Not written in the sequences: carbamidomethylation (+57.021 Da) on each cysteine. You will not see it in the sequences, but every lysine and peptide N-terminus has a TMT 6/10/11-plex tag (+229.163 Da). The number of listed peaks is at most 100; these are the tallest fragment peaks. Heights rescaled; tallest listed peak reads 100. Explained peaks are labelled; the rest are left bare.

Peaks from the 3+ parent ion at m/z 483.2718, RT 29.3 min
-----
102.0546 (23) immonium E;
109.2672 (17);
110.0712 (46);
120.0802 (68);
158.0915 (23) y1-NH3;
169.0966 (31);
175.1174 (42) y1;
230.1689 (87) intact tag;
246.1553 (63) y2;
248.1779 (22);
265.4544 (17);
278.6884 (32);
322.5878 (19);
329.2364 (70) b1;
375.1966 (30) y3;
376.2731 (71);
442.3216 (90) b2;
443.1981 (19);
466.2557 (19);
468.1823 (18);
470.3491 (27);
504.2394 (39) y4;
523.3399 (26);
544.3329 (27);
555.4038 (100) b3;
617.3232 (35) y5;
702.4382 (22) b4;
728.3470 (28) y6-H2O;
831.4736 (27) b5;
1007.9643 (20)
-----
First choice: VLLM(ox)ELEEAR [very high]
Modifications: oxidation on M4
Chemical formula: C60[13C]4H111N14[15N]O20S
Precursor error: -1.3 ppm
Intensity explained: 59%
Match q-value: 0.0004
From protein: Nucleoprotein TPR (TPR, A0A8V0ZIK0)
Protein positions: 588-597
Observed mass: 1446.794 Da
Order taken from the database: none

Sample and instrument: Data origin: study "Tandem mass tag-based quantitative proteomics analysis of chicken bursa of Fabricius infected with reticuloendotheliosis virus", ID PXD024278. The sample was taken from Gallus gallus. Recorded for this sample: strain: specific-pathogen-free chicken; material: bursa of Fabricius; fraction: 5. Proteins were cut into peptides with trypsin. The instrument in this experiment was Q Exactive Plus; ions were fragmented by HCD.